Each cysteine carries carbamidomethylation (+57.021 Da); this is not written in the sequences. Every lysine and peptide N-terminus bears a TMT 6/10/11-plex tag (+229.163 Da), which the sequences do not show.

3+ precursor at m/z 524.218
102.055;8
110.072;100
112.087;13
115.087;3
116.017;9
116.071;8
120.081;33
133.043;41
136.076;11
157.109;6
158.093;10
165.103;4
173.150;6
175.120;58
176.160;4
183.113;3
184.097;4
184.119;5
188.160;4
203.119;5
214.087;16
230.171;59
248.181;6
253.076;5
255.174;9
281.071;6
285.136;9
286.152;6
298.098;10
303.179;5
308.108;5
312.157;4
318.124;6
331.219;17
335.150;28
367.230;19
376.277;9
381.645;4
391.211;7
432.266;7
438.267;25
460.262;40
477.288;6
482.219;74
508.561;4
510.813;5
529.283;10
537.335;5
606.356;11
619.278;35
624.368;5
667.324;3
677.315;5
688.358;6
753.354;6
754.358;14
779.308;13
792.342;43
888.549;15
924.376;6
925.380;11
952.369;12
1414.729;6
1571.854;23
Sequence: TECGDCHFCR, probability 0.99
Modified residues: only the fixed ones | Calculated monoisotopic mass: 1569.6326 Da | Matched intensity: 67% | Bonds covered: 8 of 9 | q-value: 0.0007 | From protein: F-box/LRR-repeat protein 19 (FBXL19, Q6PCT2) | Species: Homo sapiens | Residues whose order the peaks leave open: C3-G4
Peak labels: {"immonium H": 110.072, "y3": 482.219, "tag ion": 230.171, "y1": 175.120, "b5": 792.342, "immonium C(cam)": 133.043, "b2": 460.262, "y4": 619.278, "immonium F": 120.081, "y2": 335.150, "b1": 331.219, "immonium R-NH3": 112.087, "y5": 779.308, "b6": 952.369, "y1-NH3": 158.093, "internal CH": 298.098, "internal HF": 285.136, "immonium E": 102.055, "a2": 432.266, "y1-H2O": 157.109, "a6": 924.376, "y2-NH3": 318.124, "b4": 677.315, "internal FC": 308.108, "y5-NH3^2": 381.645}

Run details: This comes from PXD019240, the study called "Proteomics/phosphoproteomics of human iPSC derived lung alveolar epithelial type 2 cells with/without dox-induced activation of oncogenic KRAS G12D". The sample analysed here came from Homo sapiens. Sample details: strain: iPSC line with NKX2-1 GFP and SFTPC tdTomato reporters; material: iPSC-derived alveolar epithelial type 2 cells; genotype: doxycycline-inducible KRAS G12D in AAVS1; extract: whole proteome; tmt mix: doxycycline vs vehicle. The protein sample was treated with trypsin for digestion. The mass spectrometer used for acquisition was Q Exactive HF-X. These are deconvoluted peaks, so an ion of higher charge, the precursor included, can appear at its 1+ m/z.